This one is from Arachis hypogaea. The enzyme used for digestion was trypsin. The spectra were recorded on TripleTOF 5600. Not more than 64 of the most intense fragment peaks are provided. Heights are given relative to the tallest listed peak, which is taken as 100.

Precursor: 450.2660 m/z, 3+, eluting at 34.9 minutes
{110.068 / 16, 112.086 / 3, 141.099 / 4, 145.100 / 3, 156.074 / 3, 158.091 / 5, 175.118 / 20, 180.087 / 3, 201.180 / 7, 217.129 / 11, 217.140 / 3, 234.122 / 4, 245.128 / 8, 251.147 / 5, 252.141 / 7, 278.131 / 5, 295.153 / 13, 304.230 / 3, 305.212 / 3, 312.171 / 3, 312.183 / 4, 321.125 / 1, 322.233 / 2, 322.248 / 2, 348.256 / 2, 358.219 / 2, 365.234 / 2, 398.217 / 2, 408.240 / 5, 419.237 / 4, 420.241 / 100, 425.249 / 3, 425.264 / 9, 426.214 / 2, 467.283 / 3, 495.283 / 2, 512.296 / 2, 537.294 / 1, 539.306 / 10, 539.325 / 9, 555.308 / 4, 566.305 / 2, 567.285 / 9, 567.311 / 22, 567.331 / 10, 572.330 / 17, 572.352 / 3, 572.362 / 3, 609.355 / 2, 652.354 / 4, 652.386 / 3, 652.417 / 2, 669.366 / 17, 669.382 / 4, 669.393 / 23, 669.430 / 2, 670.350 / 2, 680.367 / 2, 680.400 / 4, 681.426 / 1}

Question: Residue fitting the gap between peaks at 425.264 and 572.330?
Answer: The spacing comes out at 147.066. That corresponds to phenylalanine (F), residue mass 147.068.

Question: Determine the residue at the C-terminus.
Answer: R, arginine.

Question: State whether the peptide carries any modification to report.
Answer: Yep: an iTRAQ 8-plex tag on the N-terminus.

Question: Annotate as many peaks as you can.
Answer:
175.118: y1
312.183: y2
425.264: y3
572.330: y4
669.382: y5
420.241: b1
567.311: b2
680.400: b3
158.091: y1-NH3
295.153: y2-NH3
408.240: y3-NH3
555.308: y4-NH3
652.354: y5-NH3
539.306: a2
652.386: a3
245.128: internal-PF
398.217: internal-FLH
110.068: imm H
305.212: whole tag

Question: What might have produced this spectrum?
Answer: [iTRAQ8plex]-DFLPFLHR
Confidence: 99%